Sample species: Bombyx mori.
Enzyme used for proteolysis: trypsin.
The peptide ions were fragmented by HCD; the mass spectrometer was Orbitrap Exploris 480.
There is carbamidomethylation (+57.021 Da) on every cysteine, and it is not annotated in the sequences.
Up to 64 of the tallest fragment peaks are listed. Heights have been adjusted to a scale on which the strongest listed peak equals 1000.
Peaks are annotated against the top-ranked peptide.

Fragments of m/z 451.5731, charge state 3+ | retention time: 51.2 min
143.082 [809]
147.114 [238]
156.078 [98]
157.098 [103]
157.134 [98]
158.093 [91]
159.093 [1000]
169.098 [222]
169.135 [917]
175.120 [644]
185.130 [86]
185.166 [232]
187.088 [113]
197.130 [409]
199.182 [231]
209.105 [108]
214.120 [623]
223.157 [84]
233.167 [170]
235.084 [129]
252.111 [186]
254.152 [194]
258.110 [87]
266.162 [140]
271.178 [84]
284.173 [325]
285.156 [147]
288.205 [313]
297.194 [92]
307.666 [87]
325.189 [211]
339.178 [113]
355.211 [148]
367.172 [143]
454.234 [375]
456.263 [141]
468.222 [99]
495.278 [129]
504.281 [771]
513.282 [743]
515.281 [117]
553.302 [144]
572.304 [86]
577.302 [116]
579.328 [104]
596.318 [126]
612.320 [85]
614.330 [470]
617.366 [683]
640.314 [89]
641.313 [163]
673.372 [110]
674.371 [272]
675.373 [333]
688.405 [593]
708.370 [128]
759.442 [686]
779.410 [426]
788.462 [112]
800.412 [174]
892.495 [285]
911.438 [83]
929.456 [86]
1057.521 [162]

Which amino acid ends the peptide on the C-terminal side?
It is lysine (K).

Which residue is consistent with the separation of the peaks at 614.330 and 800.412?
Gap 186.082: tryptophan (W), residue mass 186.079.

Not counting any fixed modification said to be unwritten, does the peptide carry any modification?
Modifications to report: none.

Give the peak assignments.
147.114 [y1 +K], 284.173 [y2 +H], 355.211 [y3 +A], 456.263 [y4 +T], 513.282 [y5 +G], 614.330 [y6 +T], 307.666 [y6²⁺], 800.412 [y7 +W], 929.456 [y8 +E], 1057.521 [y10 +GA], 197.130 [b2 +VP], 553.302 [b6], 266.162 [y2-H2O], 596.318 [y6-H2O], 911.438 [y8-H2O], 169.135 [a2], 254.152 [internal PVG], 258.110 [internal GAE], 325.189 [internal PVGA], 367.172 [internal GTAH], 454.234 [internal PVGAE], 640.314 [internal PVGAEW], 159.093 [imm(W)]

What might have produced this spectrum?
VPVGAEWTGTAHK
How sure: 99%
Not ruled out: none found

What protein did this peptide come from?
Vitellogenin (VG, Q27309), residues 232 to 244; number of other genes with the same peptide: 1.